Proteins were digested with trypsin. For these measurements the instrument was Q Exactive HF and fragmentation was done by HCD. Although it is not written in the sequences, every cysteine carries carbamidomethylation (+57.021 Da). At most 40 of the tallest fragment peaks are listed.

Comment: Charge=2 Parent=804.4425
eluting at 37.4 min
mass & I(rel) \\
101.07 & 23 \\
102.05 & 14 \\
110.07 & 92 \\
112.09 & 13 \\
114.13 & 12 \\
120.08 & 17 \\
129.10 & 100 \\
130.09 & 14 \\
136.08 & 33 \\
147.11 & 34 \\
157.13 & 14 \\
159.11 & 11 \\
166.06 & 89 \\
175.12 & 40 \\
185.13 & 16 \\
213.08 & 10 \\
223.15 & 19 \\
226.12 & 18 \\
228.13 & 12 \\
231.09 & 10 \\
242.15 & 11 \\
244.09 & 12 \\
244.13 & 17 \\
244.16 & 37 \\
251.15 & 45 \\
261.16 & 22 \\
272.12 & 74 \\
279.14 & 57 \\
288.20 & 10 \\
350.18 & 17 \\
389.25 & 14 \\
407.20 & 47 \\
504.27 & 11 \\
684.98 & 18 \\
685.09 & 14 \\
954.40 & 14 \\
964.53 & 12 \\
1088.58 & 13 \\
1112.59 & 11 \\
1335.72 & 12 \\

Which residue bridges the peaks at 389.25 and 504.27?
A residue mass of 115.03, that of aspartate (D), matches the observed gap of 115.02.

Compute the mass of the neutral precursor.
With 1.00728 as the proton mass, (m/z − 1.00728) × 2 = 1606.870 Da.

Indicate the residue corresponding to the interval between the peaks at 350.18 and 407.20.
That is a gap of 57.02, so it matches glycine (G) (residue mass 57.02).

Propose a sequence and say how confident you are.
[+27.9949]-HLAGLGLTEAIDKNK (confidence 90%)

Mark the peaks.
m/z 102.05: Imm-E
m/z 110.07: Imm-H
m/z 129.10: y1-H2O
m/z 130.09: y1-NH3
m/z 147.11: y1
m/z 157.13: internal LA-CO
m/z 166.06: b1
m/z 185.13: internal LA
m/z 213.08: internal TE-H2O
m/z 228.13: internal GLG
m/z 231.09: internal TE
m/z 242.15: internal LAG
m/z 244.13: y2-NH3
m/z 251.15: a2
m/z 261.16: y2
m/z 279.14: b2
m/z 350.18: b3
m/z 389.25: y3
m/z 407.20: b4
m/z 504.27: y4
m/z 1088.58: y10

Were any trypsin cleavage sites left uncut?
missed=1; after K13.

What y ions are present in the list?
y1, y2, y3, y4 and y10.